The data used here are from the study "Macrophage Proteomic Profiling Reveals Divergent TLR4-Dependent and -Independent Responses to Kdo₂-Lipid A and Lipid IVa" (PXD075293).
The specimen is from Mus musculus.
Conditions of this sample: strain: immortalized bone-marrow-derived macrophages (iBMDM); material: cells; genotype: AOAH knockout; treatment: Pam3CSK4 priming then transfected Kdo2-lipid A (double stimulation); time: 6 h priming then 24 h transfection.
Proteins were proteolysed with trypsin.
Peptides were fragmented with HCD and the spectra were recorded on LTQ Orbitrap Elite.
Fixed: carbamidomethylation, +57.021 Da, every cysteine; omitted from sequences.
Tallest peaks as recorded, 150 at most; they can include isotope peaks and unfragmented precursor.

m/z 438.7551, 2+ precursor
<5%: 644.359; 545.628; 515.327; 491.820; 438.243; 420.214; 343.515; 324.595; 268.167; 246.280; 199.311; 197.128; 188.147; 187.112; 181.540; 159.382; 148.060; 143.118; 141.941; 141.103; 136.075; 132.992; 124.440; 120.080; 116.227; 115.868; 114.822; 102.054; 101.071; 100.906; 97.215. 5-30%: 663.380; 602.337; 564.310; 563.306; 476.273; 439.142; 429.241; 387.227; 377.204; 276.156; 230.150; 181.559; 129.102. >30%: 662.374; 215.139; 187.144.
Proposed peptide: TLVSVTKE
P(correct): 99%
Modified residues: none | Chemical formula: C38H69N9O14 | Protein: Heat shock protein HSP 90-alpha (Hsp90aa1, P07901) | Residues: 541-548 | Precursor neutral mass: 875.496 Da
Peak identities: 148.060 y1+, 187.144 a2+, 188.147 a2+ 13C, 197.128 b2-H2O+, 215.139 b2+, 230.150 TK internal, 276.156 y2+, 377.204 y3+, 387.227 VSVT internal, 476.273 y4+, 563.306 y5+, 564.310 y5+ 13C, 644.359 y6-H2O+, 662.374 y6+, 663.380 y6+ 13C